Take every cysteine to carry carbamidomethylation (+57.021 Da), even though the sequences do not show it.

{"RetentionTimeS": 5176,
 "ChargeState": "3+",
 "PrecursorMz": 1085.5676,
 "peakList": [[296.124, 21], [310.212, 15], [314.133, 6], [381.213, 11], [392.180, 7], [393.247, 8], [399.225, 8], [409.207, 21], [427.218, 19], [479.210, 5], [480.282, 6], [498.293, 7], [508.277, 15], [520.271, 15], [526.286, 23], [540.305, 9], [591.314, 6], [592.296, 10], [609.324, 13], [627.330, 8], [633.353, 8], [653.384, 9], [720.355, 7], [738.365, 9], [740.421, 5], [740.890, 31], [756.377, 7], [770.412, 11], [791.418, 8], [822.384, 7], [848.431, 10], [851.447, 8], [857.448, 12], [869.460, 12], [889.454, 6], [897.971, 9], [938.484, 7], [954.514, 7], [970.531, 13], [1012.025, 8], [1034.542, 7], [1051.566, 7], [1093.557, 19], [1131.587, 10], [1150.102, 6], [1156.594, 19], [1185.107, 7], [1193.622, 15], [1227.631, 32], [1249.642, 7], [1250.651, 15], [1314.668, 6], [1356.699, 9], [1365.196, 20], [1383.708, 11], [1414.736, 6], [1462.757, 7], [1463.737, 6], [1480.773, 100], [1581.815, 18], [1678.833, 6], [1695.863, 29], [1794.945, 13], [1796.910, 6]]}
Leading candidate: ESPLVTELSLYDIVNTPGVAADLSHINTASK [near certain, 99%]
Elemental formula: C143H232N36O50
Calculated monoisotopic mass: 3253.6718 Da
Precursor mass error: +2.8 ppm
Bond coverage: 22 of 30
Observed mass: 3253.681 Da
Residues whose order the peaks leave open: E1-P3, G18-V19, A21-D22, N27-K31
Fragment annotation:
mz,ion
1480.773,y15
1227.631,y12
740.890,y15^2+
1695.863,y17
526.286,b5
296.124,b3-18
409.207,b4-18
1365.196,y26^2+
427.218,b4
1156.594,y11
1093.557,y21^2+
1581.815,y16
508.277,b5-18
310.212,internal-PLV
1193.622,y23^2+
520.271,y5
1794.945,y18
970.531,y9
609.324,b6-18
869.460,b8
857.448,y8
770.412,y7
1383.708,y14
848.431,y17^2+
540.305,internal-PLVTE
738.365,b7-18
897.971,y18^2+
653.384,internal-PLVTEL
1356.699,y26-17^2+
1012.025,y20^2+
791.418,y16^2+
633.353,y6
627.330,b6
399.225,a4
851.447,b8-18
938.484,b9-18
1051.566,b10-18
1462.757,y15-18
954.514,y19^2+
1185.107,y23-17^2+
756.377,b7
392.180,internal-LYD
498.293,a5
1678.833,y17-17
1150.102,y22^2+
1414.736,y27^2+
889.454,y18-17^2+
1463.737,y15-17
314.133,b3
1314.668,y25^2+
479.210,internal-SLYD

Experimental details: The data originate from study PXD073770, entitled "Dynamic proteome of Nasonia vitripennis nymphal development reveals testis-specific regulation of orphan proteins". Source organism: Nasonia vitripennis. Proteins were cut into peptides with trypsin. Instrument used: Q Exactive HF.